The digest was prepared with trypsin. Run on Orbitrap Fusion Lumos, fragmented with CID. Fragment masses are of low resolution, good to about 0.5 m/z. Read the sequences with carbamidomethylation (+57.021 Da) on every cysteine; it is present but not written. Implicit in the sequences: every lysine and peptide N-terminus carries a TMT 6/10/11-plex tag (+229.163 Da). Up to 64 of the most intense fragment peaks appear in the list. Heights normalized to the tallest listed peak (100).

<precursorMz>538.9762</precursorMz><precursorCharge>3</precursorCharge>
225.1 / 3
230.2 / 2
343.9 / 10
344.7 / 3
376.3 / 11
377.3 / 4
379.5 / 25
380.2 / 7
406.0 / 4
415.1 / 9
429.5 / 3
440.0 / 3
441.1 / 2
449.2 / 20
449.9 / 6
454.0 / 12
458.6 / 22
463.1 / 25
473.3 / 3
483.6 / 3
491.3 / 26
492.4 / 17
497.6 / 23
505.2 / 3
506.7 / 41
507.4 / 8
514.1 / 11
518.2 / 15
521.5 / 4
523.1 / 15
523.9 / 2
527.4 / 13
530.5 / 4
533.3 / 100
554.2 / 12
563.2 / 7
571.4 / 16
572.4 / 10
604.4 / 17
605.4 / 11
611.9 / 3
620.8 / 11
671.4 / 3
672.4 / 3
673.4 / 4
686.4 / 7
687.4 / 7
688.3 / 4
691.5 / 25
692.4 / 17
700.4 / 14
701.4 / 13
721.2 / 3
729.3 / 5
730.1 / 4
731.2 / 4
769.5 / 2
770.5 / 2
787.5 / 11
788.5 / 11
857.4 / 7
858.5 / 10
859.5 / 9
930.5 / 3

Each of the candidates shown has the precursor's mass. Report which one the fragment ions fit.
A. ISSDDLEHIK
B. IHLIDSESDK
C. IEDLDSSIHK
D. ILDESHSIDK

ILDESHSIDK, candidate D. Matched b and y ions by option: 3 for A, 4 for B, 5 for C and 14 for D.

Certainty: secure, 99%
What each peak is: 376.3 y1 | 415.1 y5++ | 454.0 b6-H2O++ | 458.6 y6++ | 463.1 b6++ | 473.3 y2-H2O | 491.3 y2 | 506.7 b7++ | 523.1 y7++ | 533.3 prec-H2O+++ | 571.4 b3 | 604.4 y3 | 620.8 b9++ | 691.5 y4 | 700.4 b4 | 769.5 b5-H2O | 787.5 b5